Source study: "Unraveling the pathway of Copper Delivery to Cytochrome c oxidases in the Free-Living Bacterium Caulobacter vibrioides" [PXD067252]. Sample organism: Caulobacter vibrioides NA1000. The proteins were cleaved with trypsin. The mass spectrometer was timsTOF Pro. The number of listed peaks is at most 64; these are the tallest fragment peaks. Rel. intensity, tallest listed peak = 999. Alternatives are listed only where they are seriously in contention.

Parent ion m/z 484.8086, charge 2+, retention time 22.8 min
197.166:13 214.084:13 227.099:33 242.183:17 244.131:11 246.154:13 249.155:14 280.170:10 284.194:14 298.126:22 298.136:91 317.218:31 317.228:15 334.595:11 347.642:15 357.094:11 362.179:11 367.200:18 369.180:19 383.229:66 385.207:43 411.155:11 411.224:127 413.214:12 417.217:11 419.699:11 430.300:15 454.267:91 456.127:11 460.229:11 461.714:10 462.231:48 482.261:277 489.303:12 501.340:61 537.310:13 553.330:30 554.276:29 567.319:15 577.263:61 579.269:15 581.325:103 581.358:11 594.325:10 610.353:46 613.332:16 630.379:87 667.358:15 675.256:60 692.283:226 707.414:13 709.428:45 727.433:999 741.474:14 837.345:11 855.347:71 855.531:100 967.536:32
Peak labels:
317.22  y(3) +AVK
430.30  y(4) +L
501.34  y(5) +A
630.38  y(6) +E
727.43  y(7) +P
855.53  y(8) +K
242.18  b(2) +LK
709.43  y(7)-H2O
284.19  int LAV
385.21  int EALA
411.22  int PEAL
482.26  int PEALA
581.33  int PEALAV
ID: LKPEALAVK 0.99
Elemental formula: C45H81N11O12
Precursor error: -4.1 ppm
Explained intensity: 60%
Backbone bonds with an ion: 6 of 8
Protein: UvrABC system protein A (uvrA, A0A0H3CB72)
Protein positions: 422-430
Residues the ladder does not order: A7-K9